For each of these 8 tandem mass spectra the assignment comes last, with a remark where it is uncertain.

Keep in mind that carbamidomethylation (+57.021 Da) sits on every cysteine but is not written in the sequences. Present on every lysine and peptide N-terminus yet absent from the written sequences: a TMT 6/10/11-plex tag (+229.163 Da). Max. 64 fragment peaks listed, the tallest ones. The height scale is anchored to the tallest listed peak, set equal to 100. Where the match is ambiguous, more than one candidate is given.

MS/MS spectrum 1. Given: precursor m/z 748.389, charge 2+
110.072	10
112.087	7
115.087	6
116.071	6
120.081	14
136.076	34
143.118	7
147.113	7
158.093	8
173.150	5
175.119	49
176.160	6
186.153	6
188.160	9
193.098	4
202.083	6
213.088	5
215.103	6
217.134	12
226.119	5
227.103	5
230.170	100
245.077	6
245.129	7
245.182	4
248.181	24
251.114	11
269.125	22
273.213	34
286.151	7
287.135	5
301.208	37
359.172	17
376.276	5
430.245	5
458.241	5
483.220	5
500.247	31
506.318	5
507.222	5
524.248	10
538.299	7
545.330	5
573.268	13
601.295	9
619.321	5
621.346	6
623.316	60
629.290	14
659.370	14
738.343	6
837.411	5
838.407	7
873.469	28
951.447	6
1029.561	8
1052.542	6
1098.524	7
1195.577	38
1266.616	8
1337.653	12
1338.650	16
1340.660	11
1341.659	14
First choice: APFNVDVGYER (secure)
Fragment annotation:
112.087	imm. R-NH3
120.081	imm. F
136.076	imm. Y
158.093	y1-NH3
175.119	y1
215.103	internal VD
217.134	internal PF-CO
230.170	whole tag
245.129	internal PF
273.213	a1
286.151	y2-H2O
287.135	y2-NH3
301.208	b1
359.172	internal PFN
458.241	internal PFNV
507.222	y4-NH3
524.248	y4
545.330	b3
573.268	internal PFNVD
623.316	y5
659.370	b4
738.343	y6
837.411	y7
873.469	b6
951.447	y8
1029.561	b8
1098.524	y9
1195.577	y10

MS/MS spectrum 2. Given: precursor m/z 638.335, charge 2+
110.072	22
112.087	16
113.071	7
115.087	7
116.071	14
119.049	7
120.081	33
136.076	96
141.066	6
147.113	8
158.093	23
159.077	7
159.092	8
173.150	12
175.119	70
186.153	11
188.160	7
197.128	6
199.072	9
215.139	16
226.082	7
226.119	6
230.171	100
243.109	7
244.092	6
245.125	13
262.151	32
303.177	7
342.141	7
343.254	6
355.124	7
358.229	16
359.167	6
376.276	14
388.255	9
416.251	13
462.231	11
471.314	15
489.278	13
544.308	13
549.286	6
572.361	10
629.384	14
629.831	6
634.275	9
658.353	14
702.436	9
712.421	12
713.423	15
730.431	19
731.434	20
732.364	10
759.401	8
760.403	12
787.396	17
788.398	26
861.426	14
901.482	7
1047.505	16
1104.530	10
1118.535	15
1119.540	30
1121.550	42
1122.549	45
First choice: WQNELNSR (secure)
Fragment annotation:
112.087	imm. R-NH3
158.093	y1-NH3
159.092	imm. W
175.119	y1
230.171	whole tag
245.125	y2-NH3
262.151	y2
359.167	y3-NH3
388.255	a1
416.251	b1
489.278	y4
544.308	b2
658.353	b3
732.364	y6
759.401	a4
787.396	b4

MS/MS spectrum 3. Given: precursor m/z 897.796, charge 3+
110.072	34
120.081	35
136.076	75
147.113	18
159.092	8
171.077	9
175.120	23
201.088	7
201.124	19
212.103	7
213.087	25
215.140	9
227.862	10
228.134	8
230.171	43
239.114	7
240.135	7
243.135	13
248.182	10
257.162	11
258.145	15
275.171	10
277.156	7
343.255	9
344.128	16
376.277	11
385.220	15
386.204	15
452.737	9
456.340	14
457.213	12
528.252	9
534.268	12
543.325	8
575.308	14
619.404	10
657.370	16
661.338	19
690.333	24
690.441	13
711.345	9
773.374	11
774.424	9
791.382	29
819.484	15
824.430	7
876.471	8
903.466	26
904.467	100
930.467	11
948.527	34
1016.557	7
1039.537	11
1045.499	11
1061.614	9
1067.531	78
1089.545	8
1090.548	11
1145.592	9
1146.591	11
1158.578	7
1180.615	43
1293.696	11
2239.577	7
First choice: LLYAEEIM[Oxidation]PDILDSADNPLTGR (secure)
Fragment annotation:
136.076	imm. Y
175.120	y1
230.171	whole tag
343.255	b1
456.340	b2
543.325	y5
619.404	b3
657.370	y6
690.441	b4
819.484	b5
876.471	parent-CH4SO³⁺
930.467	y9
948.527	b6
1045.499	y10
1061.614	b7
1158.578	y11

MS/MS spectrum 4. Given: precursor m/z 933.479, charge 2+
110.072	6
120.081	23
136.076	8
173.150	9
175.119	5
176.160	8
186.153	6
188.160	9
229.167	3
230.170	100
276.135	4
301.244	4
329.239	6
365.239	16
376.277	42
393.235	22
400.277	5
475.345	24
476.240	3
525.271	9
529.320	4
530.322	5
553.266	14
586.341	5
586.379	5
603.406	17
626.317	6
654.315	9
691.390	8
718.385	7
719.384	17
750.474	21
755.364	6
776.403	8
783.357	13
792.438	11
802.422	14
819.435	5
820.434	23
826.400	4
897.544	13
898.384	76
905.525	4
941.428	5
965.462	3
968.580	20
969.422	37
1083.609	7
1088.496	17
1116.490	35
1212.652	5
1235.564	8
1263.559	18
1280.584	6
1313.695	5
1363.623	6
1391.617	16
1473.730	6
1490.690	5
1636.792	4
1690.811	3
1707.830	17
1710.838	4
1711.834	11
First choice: YCTEDAFFQVK (secure)
Fragment annotation:
120.081	imm. F
136.076	imm. Y
230.170	whole tag
276.135	internal FQ
365.239	a1
376.277	y1
393.235	b1
475.345	y2
525.271	a2
553.266	b2
586.379	y3-NH3
603.406	y3
626.317	a3
654.315	b3
750.474	y4
755.364	a4
783.357	b4
897.544	y5
898.384	b5
941.428	a6
968.580	y6
969.422	b6
1083.609	y7
1088.496	a7
1116.490	b7
1212.652	y8
1235.564	a8
1263.559	b8
1313.695	y9
1363.623	a9
1391.617	b9
1473.730	y10
1490.690	b10

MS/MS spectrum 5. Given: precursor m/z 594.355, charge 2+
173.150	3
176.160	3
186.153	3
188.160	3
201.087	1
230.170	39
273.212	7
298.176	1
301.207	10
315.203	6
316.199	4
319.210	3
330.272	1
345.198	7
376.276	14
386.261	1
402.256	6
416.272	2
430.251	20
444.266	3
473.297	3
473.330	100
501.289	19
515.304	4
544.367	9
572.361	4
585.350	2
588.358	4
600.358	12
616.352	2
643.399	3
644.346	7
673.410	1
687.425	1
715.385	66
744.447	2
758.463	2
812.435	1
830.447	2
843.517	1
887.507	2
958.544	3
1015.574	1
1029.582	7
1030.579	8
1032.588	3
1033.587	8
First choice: DVAEAPK (favoured); else DVAEPAK (outside chance)
Fragment annotation, taking the likeliest candidate:
201.087	internal AE
230.170	whole tag
345.198	b1
376.276	y1
416.272	a2
444.266	b2
473.330	y2
515.304	b3
544.367	y3
585.350	parent-H2O²⁺
616.352	a4
644.346	b4
673.410	y4
715.385	b5
744.447	y5
812.435	b6
843.517	y6

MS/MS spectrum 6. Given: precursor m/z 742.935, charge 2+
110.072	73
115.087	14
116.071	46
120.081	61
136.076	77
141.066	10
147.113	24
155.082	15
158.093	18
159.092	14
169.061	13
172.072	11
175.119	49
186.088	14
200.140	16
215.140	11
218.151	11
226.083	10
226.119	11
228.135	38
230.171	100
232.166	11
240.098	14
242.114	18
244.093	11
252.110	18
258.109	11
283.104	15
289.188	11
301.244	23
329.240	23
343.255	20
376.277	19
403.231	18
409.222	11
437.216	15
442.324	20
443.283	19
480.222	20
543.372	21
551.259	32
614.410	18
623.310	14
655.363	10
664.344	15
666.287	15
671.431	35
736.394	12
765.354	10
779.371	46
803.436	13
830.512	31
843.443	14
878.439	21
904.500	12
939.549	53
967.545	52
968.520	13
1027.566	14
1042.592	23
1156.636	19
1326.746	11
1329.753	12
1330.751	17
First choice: VNPDSTLALVAR (secure)
Fragment annotation:
158.093	y1-NH3
175.119	y1
230.171	whole tag
301.244	a1
329.240	b1
443.283	b2
655.363	b4
830.512	y8
843.443	b6
1027.566	b8
1042.592	y10
1156.636	y11

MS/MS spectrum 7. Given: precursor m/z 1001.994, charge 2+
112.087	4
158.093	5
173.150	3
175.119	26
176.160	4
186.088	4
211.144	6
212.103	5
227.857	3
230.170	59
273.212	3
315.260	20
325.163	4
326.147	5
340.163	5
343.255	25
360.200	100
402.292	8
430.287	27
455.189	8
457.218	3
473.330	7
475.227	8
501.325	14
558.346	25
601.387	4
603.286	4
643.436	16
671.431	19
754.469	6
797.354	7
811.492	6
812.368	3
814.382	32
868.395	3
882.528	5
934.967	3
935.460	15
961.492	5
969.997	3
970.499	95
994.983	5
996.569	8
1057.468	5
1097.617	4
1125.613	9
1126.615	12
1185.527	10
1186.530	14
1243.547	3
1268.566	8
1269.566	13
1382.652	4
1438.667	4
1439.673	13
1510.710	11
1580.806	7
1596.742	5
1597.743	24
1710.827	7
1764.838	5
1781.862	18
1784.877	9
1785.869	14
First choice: LSAGLM[Oxidation]GANEPNQDGQR (secure)
Fragment annotation:
112.087	imm. R-NH3
158.093	y1-NH3
175.119	y1
186.088	internal AN
212.103	internal PN
230.170	whole tag
315.260	a1
340.163	internal PNQ
343.255	b1
360.200	y3
402.292	a2
430.287	b2
455.189	internal NEPN
457.218	y4-H2O
473.330	a3
475.227	y4
501.325	b3
558.346	b4
603.286	y5
643.436	a5
671.431	b5
754.469	b6-CH4SO
797.354	y7-NH3
811.492	b7-CH4SO
814.382	y7
882.528	b8-CH4SO
969.997	parent-CH4SO²⁺
996.569	b9-CH4SO
1057.468	y9
1125.613	b10-CH4SO
1126.615	b10-CH4SO M+1
1185.527	y11
1186.530	y11 M+1
1268.566	y12-CH4SO
1269.566	y12-CH4SO M+1
1438.667	y14-CH4SO
1596.742	y16-CH4SO

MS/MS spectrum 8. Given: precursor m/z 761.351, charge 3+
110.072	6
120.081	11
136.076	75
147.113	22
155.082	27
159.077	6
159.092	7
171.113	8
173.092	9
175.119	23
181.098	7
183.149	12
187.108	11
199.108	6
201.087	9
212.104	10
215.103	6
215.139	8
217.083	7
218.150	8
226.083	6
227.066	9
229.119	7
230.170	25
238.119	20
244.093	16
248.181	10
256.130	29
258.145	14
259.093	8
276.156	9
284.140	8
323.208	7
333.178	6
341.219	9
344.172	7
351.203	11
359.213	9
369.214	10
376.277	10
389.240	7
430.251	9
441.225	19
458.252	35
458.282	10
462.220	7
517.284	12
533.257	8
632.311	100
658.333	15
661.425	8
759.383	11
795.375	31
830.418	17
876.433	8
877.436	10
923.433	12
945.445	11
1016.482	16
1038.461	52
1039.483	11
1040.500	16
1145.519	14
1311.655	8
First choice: EASDYQDVEADATAEPWR (secure)
Fragment annotation:
136.076	imm. Y
155.082	internal AT-H2O
159.077	internal AS
159.092	imm. W
173.092	internal AT
175.119	y1
187.108	internal DV-CO
201.087	internal EA
215.103	internal DV
229.119	internal VE
230.170	whole tag
244.093	internal QD
284.140	internal PW
344.172	y2-NH3
359.213	b1
430.251	b2
441.225	y3-NH3
458.252	y3
517.284	b3
632.311	b4
658.333	y5
759.383	y6
795.375	b5
830.418	y7
923.433	b6
945.445	y8
1016.482	y9
1038.461	b7
1145.519	y10

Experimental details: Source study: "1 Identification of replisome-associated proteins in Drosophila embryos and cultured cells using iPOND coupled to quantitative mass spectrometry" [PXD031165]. Material from Drosophila melanogaster was analysed. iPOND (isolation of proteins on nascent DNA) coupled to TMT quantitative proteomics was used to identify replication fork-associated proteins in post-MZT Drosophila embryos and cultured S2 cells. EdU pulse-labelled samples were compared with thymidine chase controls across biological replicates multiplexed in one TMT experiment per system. Sample details: extract: iPOND streptavidin pull-down of EdU-labelled nascent chromatin; multiplexed conditions: EdU pulse and thymidine chase replicates. Protease used: trypsin. Peptide fragmentation: HCD.